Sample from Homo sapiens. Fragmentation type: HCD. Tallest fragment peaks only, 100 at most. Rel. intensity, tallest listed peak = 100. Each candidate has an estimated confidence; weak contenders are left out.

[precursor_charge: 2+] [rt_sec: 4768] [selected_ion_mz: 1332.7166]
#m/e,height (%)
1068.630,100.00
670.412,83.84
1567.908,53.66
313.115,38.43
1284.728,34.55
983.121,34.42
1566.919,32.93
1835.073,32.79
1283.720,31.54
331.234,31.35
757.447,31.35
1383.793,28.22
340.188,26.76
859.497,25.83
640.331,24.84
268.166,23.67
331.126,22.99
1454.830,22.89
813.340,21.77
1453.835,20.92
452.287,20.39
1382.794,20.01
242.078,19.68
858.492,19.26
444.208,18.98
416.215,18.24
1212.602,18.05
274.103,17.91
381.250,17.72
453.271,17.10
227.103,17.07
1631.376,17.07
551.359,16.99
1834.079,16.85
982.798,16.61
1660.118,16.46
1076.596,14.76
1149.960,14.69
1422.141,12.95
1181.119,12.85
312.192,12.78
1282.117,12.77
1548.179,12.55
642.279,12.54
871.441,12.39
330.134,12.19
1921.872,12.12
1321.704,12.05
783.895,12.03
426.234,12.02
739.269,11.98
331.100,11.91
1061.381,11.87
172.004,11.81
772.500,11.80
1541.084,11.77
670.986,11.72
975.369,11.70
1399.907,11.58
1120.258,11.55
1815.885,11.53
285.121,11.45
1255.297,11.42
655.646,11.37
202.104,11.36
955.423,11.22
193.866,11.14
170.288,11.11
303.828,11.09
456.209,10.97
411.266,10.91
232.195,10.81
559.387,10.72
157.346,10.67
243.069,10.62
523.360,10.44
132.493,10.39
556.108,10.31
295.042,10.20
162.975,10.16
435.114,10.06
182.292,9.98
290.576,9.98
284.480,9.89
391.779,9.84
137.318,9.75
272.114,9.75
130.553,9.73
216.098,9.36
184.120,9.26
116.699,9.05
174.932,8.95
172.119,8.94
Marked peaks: 331.234: y3, 670.412: y6, 757.447: y7, 858.492: y8, 1068.630: y10, 1283.720: y12, 1382.794: y13, 1453.835: y14, 1566.919: y15, 1834.079: y18, 331.126: b4, 444.208: b5, 242.078: b3-H2O, 313.115: b4-H2O, 642.279: b7-H2O, 813.340: b9-H2O, 416.215: a5, 268.166: int. PGI, 274.103: int. DSA, 312.192: int. PIT, 340.188: int. PEI, 381.250: int. PGIL, 426.234: int. SQPI, 452.287: int. PGILA, 453.271: int. PEIL, 551.359: int. PGILAV, 1284.728: y12 M+1, 1383.793: y13 M+1, 1454.830: y14 M+1, 1835.073: y18 M+1
Best match: GDSALSEGNPGILAVSQPITSPEILAK
Certainty: 90%
Modifications: none
Calculated monoisotopic mass: 2663.4018 Da
Precursor error: +6.3 ppm
Matched intensity: 50%
Bond coverage: 12 of 26
Species: Homo sapiens
Stretches of unproven order: G1-A4, S6-N9, P10-I12, S16-Q17, P18-I19, P22-I24, L25-K27